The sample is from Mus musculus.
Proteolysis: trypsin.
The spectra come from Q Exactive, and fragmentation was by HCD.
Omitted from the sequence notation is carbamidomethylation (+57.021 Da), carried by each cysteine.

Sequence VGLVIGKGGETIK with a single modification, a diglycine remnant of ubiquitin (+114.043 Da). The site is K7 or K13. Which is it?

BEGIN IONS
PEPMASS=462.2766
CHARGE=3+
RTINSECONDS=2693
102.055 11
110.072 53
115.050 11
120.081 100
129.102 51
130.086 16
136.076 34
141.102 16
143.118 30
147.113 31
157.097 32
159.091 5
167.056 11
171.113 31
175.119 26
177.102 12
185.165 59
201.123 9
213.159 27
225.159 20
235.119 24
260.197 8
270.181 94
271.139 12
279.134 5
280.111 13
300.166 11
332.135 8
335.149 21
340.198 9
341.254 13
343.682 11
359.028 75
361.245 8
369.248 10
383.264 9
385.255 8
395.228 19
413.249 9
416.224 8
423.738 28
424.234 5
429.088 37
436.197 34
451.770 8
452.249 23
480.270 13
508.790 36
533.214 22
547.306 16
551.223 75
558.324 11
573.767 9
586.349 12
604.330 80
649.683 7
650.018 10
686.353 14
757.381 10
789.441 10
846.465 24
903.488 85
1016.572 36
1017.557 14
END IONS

Answer: K7 (VGLVIGK[GG]GGETIK). Take y1 at 147.113, y3 at 361.245 and y5 at 547.306: this evidence fits K7 and not K13.

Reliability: 0.99
Peaks accounted for: 147.113 (y1); 260.197 (y2); 361.245 (y3); 547.306 (y5); 604.330 (y6); 846.465 (y7); 423.738 (y7++); 903.488 (y8); 452.249 (y8++); 1016.572 (y9); 508.790 (y9++); 558.324 (y10++); 157.097 (b2); 270.181 (b3); 369.248 (b4); 130.086 (y1-NH3); 129.102 (a2); 341.254 (a4); 383.264 (int GLVI); 413.249 (int IGK[GG]); 102.055 (E immonium)